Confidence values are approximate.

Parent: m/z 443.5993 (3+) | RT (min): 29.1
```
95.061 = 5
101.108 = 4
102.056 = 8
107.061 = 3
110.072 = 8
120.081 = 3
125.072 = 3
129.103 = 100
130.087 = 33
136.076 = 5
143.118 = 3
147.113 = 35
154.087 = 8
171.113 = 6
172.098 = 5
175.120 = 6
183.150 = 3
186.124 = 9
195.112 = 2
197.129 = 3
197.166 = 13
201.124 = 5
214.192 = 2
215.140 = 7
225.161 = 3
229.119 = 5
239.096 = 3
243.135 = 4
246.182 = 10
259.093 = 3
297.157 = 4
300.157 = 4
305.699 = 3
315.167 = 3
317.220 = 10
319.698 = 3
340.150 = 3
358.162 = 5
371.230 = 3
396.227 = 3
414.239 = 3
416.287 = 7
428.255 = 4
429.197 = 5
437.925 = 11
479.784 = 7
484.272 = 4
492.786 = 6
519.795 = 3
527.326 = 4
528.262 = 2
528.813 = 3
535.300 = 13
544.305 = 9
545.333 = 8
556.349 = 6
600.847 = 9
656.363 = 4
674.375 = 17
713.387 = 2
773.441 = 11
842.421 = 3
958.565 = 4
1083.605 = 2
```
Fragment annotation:
* 147.113 = y1 +K
* 246.182 = y2 +V
* 317.220 = y3 +A
* 416.287 = y4 +V
* 545.333 = y5 +E
* 674.375 = y6 +E
* 773.441 = y7 +V
* 958.565 = y9 +GK
* 479.784 = y9++
* 544.305 = y10++ +E
* 600.847 = y11++ +I
* 371.230 = b3 +KIE
* 428.255 = b4 +G
* 556.349 = b5 +K
* 1083.605 = b10
* 129.103 = y1-H2O
* 130.087 = y1-NH3
* 527.326 = y5-H2O
* 656.363 = y6-H2O
* 535.300 = y10-H2O++
* 225.161 = b2-NH3
* 319.698 = b6-NH3++
* 101.108 = a1
* 214.192 = a2
* 437.925 = precursor-NH3+++
* 143.118 = int VA-CO
* 171.113 = int VA
* 186.124 = int GK
* 201.124 = int VE-CO
* 215.140 = int IE-CO
* 229.119 = int VE
* 243.135 = int IE
* 259.093 = int EE
* 297.157 = int EGK-H2O
* 300.157 = int IEG
* 315.167 = int EGK
* 340.150 = int VEE-H2O
* 358.162 = int VEE
* 414.239 = int EGKV
* 429.197 = int EEVA
* 102.056 = imm. E
Peptide candidates:
  KIEGKVEEVAVK	99%
Modified residues: none
Precursor error: +3.7 ppm
Cleavages seen: 11 of 11
Source protein: Neurofilament medium polypeptide (Nefm, P08553)
Protein's organism: Mus musculus
Order not fixed by the main ion series: none

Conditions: Species listed for the study: Homo sapiens and Mus musculus. The sample: material: cortex; genotype: wild type; treatment: immunoprecipitation with anti-CUL3; time: adult; extract: immunoprecipitate. Digestion was done with trypsin. Spectra were acquired by HCD fragmentation; the instrument was Q Exactive.